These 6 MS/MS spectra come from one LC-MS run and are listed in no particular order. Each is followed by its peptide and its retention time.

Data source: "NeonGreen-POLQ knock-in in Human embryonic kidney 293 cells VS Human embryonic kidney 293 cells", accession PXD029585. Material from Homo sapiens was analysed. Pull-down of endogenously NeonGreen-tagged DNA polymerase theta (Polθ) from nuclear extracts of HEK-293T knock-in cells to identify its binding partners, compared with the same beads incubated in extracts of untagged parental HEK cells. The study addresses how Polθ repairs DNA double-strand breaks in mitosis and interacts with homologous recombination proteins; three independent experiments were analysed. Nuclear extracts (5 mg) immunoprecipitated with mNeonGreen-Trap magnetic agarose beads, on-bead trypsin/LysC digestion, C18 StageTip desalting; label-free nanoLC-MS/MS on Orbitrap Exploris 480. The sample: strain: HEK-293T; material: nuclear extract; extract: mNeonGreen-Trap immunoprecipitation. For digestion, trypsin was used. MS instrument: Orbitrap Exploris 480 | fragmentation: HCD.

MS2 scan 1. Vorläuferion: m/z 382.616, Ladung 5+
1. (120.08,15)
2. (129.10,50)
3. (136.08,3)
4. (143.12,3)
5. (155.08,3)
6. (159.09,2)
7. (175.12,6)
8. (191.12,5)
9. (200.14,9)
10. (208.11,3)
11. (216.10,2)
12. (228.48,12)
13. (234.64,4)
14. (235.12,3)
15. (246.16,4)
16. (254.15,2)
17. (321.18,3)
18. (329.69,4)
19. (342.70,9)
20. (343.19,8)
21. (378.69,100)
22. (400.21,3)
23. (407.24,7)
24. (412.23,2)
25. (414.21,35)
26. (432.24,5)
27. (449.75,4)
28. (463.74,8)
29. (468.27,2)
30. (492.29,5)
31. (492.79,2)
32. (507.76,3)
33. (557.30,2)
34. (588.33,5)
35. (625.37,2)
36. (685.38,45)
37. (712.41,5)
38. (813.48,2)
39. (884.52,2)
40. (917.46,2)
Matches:
1. RRAEAGDAVVAKPGVWAR (very high)
Identified fragments: 155.08 int(PG) | 159.09 immonium W | 175.12 y1 | 200.14 int(AK) | 208.11 y3-NH3(2+) | 246.16 y2 | 254.15 int(PGV) | 321.18 b6(2+) | 343.19 y6(2+) | 378.69 b7(2+) | 407.24 y7(2+) | 414.21 b8(2+) | 432.24 y3 | 463.74 b9(2+) | 492.29 y9(2+) | 588.33 y5 | 685.38 y6 | 813.48 y7 | 884.52 y8
RT (min): 31.8

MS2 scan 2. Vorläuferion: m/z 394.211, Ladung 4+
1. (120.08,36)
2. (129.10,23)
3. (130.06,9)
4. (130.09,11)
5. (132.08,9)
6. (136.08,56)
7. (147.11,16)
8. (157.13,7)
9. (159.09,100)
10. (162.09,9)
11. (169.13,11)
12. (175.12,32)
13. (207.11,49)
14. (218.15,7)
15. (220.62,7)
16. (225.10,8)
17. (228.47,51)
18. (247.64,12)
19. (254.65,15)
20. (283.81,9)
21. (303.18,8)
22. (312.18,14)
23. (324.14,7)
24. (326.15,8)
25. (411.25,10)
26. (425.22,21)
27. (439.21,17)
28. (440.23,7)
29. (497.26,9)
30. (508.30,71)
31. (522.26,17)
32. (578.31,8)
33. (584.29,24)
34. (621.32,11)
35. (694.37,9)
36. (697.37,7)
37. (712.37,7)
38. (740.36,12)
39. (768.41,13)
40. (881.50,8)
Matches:
1. TSHPVVASTWPVHR (very high)
Identified fragments: 159.09 immonium W | 175.12 y1 | 254.65 y4(2+) | 312.18 y2 | 326.15 b3 | 411.25 y3 | 508.30 y4 | 522.26 b5 | 694.37 y5
Likely also present: SFWHHLALSGHQR, 4+, precursor 394.70. Ions: 303.18 y2 | 497.26 y4 | 584.29 y5 | 768.41 y7 | 881.50 y8
RT (min): 35.8

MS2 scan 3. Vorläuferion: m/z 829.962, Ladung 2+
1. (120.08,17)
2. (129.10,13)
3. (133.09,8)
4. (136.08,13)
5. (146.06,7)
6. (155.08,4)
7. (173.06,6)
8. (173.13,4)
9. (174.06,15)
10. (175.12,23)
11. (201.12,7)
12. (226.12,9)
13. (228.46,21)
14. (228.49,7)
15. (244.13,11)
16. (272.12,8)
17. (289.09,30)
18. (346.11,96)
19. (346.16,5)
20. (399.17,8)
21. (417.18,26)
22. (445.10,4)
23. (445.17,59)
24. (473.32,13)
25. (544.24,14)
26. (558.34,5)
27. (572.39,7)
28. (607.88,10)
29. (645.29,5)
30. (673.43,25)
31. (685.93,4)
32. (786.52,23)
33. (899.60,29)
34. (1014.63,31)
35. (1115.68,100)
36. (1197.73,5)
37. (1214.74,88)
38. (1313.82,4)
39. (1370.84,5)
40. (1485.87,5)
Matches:
1. (+42.01)-MDGVVTDLITVGLKR (very high)
Identified fragments: 146.06 a1 | 173.06 int(DG) | 173.13 int(VT-CO) | 174.06 b1 | 175.12 y1 | 201.12 int(VT) | 272.12 int(DGV) | 289.09 b2 | 346.11 b3 | 417.18 a4 | 445.17 b4 | 473.32 y4 | 558.34 y10(2+) | 572.39 y5 | 607.88 y11(2+) | 645.29 b6 | 673.43 y6 | 685.93 y13(2+) | 786.52 y7 | 899.60 y8 | 1014.63 y9 | 1115.68 y10 | 1197.73 y11-NH3 | 1214.74 y11 | 1313.82 y12 | 1370.84 y13 | 1485.87 y14
RT (min): 101.1

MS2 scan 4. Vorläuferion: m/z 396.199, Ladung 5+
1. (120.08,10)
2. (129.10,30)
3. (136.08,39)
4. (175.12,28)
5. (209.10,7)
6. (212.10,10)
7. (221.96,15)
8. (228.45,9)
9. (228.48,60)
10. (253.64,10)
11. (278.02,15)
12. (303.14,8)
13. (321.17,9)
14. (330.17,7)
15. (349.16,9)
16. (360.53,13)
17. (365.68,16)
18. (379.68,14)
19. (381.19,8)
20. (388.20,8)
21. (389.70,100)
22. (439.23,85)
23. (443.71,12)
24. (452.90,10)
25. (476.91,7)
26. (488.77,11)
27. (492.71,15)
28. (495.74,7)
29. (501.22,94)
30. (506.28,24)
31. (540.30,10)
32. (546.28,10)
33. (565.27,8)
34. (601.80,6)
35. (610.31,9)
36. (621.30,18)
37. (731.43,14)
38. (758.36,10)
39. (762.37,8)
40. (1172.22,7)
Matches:
1. YRTEAHQDVVGRFNER (very high)
Identified fragments: 120.08 immonium F | 136.08 immonium Y | 175.12 y1 | 209.10 int(AH) | 303.14 b2-NH3 | 379.68 b6(2+) | 389.70 y6(2+) | 439.23 y7(2+) | 443.71 b7(2+) | 452.90 y11(3+) | 488.77 y8(2+) | 492.71 b8-NH3(2+) | 501.22 b8(2+) | 546.28 y9(2+) | 565.27 y4 | 601.80 y10-NH3(2+) | 610.31 y10(2+) | 621.30 b5 | 758.36 b6
RT (min): 27.7

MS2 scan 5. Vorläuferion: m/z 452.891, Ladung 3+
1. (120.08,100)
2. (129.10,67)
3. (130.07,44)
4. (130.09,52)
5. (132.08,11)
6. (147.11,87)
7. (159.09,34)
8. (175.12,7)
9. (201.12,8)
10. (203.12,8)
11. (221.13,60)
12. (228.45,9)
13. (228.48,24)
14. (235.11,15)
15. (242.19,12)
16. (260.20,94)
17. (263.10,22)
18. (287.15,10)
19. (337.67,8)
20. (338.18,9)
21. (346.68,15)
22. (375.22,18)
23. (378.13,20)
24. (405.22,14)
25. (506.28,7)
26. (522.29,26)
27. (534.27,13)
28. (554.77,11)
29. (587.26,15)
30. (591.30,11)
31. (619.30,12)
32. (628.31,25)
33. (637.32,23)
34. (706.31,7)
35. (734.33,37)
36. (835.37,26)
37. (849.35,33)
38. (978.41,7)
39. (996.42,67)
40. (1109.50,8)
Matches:
1. TFREWDFDLK (very high)
Identified fragments: 120.08 immonium F | 129.10 y1-H2O | 130.09 y1-NH3 | 147.11 y1 | 159.09 immonium W | 203.12 b3(2+) | 221.13 a2 | 235.11 int(DF-CO) | 242.19 y2-H2O | 260.20 y2 | 263.10 int(DF) | 375.22 y3 | 378.13 int(DFD) | 405.22 b3 | 522.29 y4 | 534.27 b4 | 554.77 y8(2+) | 587.26 int(REWD) | 619.30 int(FREW) | 628.31 y9(2+) | 637.32 y5 | 835.37 b6
RT (min): 63.3

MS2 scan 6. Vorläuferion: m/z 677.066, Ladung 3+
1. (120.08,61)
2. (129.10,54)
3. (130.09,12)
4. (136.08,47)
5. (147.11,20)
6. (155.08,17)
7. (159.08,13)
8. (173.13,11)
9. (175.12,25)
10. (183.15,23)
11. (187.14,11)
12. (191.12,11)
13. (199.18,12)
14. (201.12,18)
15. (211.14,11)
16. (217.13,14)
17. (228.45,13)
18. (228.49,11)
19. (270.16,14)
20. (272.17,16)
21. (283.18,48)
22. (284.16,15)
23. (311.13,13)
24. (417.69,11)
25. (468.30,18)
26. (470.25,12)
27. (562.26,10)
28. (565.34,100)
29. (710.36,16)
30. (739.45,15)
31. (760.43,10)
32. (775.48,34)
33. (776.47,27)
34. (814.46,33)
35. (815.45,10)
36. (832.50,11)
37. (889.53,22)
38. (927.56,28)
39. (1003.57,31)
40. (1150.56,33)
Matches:
1. KLTVSVGEIVNGGPLPPVPR (very high)
Identified fragments: 155.08 int(GP) | 173.13 int(TV-CO) | 175.12 y1 | 183.15 int(PL-CO) | 201.12 int(TV) | 211.14 int(PL) | 272.17 y2 | 283.18 y5(2+) | 468.30 y4 | 565.34 y5 | 775.48 y7 | 814.46 b8 | 832.50 y8 | 889.53 y9 | 927.56 b9 | 1003.57 y10
RT (min): 68.8